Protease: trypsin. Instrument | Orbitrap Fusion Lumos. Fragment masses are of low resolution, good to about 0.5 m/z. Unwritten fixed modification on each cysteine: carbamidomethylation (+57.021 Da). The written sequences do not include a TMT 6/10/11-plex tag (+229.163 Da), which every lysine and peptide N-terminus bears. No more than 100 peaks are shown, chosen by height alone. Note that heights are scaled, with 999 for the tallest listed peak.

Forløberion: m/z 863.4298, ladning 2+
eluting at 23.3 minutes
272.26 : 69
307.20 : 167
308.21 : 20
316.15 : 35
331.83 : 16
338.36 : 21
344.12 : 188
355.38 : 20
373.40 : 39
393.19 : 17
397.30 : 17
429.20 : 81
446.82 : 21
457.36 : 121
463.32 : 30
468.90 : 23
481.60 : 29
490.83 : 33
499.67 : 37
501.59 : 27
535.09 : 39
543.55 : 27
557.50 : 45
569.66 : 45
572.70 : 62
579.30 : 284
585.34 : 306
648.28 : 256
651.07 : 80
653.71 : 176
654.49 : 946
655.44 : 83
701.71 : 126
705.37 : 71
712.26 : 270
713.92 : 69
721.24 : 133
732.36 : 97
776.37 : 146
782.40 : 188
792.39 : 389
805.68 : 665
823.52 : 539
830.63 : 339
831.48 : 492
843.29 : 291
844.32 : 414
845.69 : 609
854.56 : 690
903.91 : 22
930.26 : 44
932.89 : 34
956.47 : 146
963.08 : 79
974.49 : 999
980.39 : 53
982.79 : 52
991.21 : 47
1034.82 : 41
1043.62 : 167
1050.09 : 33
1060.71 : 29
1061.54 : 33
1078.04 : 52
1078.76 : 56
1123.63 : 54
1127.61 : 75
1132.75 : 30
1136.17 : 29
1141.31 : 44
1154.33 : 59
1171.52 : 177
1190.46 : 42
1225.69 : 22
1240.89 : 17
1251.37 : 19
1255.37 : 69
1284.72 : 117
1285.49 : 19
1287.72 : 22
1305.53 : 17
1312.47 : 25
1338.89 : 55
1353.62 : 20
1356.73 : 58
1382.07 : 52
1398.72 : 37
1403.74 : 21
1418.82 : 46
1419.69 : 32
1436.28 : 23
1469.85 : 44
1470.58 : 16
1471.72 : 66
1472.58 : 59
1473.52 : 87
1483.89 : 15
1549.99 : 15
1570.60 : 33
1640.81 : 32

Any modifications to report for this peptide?
Yes, the peptide carries phosphorylation on S4.

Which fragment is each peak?
y2 +PR 272.26; y5 +FQT 648.28; y6 +Q 776.37; y8 +PT 974.49; b1 +N 344.12; b2 +L 457.36; b3 +Q 585.34; b8 1225.69; b9 +Q 1353.62; y8-H2O 956.47; y9-H3PO4 1043.62; y10-H3PO4 1171.52; y11-H3PO4 1284.72; b4-H3PO4 654.49; b5-H2O 831.48; b7-H3PO4 980.39; b7-NH3 1061.54; b8-H3PO4 1127.61; b10-H3PO4 1356.73; a1 316.15; a2 429.20; precursor-H2O++ 854.56; b4-H3PO4 M+1 655.44

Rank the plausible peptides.
NLQS[Phospho]PTQFQTPR [high, 98%]